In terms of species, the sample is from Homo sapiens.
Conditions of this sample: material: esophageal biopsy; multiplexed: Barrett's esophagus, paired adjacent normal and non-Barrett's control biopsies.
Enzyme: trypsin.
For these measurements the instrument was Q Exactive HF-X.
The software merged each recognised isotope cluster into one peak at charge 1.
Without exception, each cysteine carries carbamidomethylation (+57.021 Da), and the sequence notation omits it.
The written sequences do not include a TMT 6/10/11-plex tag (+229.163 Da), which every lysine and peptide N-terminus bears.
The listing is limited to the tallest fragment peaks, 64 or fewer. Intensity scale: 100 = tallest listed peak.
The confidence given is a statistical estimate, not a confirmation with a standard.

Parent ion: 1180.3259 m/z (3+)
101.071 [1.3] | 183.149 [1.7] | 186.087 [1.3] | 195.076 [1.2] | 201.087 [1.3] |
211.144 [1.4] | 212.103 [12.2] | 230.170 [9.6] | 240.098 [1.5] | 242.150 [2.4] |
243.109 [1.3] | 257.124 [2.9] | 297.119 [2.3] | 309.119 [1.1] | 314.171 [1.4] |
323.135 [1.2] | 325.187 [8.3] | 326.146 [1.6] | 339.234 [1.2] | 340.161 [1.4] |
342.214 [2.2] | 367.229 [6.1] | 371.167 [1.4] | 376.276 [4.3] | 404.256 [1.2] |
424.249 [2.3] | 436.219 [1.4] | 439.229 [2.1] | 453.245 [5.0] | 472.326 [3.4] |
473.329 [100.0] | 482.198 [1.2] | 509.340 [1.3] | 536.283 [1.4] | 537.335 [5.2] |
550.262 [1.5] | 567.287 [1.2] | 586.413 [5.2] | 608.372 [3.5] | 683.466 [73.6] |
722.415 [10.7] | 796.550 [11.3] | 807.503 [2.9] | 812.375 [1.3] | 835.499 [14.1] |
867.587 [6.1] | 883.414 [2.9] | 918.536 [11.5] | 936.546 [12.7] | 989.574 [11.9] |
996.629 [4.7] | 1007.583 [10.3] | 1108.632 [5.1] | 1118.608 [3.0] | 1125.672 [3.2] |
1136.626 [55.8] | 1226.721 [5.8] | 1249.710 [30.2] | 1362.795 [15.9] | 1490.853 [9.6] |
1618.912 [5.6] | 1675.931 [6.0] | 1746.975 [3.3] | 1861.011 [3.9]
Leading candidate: HGLANLTAELLQQGANPNLQTEEALPLPK (prob. 99%)
Mods: only the fixed ones; Formula: C151[13C]8H262N40[15N]2O48; Intensity explained: 95%; Bonds covered: 25 of 28; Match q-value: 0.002
Assigned peaks:
101.071 [1.3] <immonium Q> | 183.149 [1.7] <int LP-CO> | 186.087 [1.3] <int AN> | 195.076 [1.2] <unknown> | 201.087 [1.3] <int AE> |
211.144 [1.4] <int LP> | 212.103 [12.2] <int NP> | 230.170 [9.6] <cleaved tag> | 240.098 [1.5] <unknown> | 242.150 [2.4] <int LQ> |
243.109 [1.3] <int GAN> | 257.124 [2.9] <int QQ> | 297.119 [2.3] <unknown> | 309.119 [1.1] <unknown> | 314.171 [1.4] <int AEL> |
323.135 [1.2] <unknown> | 325.187 [8.3] <int PNL> | 326.146 [1.6] <int NPN> | 339.234 [1.2] <a1> | 340.161 [1.4] <int GANP> |
342.214 [2.2] <unknown> | 367.229 [6.1] <b1> | 371.167 [1.4] <int QGAN> | 376.276 [4.3] <y1> | 404.256 [1.2] <unknown> |
424.249 [2.3] <b2> | 436.219 [1.4] <unknown> | 439.229 [2.1] <int NPNL> | 453.245 [5.0] <int PNLQ> | 472.326 [3.4] <unknown> |
473.329 [100.0] <y2> | 482.198 [1.2] <unknown> | 509.340 [1.3] <a3> | 536.283 [1.4] <unknown> | 537.335 [5.2] <b3> |
550.262 [1.5] <unknown> | 567.287 [1.2] <unknown> | 586.413 [5.2] <y3> | 608.372 [3.5] <b4> | 683.466 [73.6] <y4> |
722.415 [10.7] <b5> | 796.550 [11.3] <y5> | 807.503 [2.9] <a6> | 812.375 [1.3] <unknown> | 835.499 [14.1] <b6> |
867.587 [6.1] <y6> | 883.414 [2.9] <unknown> | 918.536 [11.5] <b7-H2O> | 936.546 [12.7] <b7> | 989.574 [11.9] <b8-H2O> |
996.629 [4.7] <y7> | 1007.583 [10.3] <b8> | 1108.632 [5.1] <a9> | 1118.608 [3.0] <b9-H2O> | 1125.672 [3.2] <y8> |
1136.626 [55.8] <b9> | 1226.721 [5.8] <y9> | 1249.710 [30.2] <b10> | 1362.795 [15.9] <b11> | 1490.853 [9.6] <b12> |
1618.912 [5.6] <b13> | 1675.931 [6.0] <b14> | 1746.975 [3.3] <b15> | 1861.011 [3.9] <b16>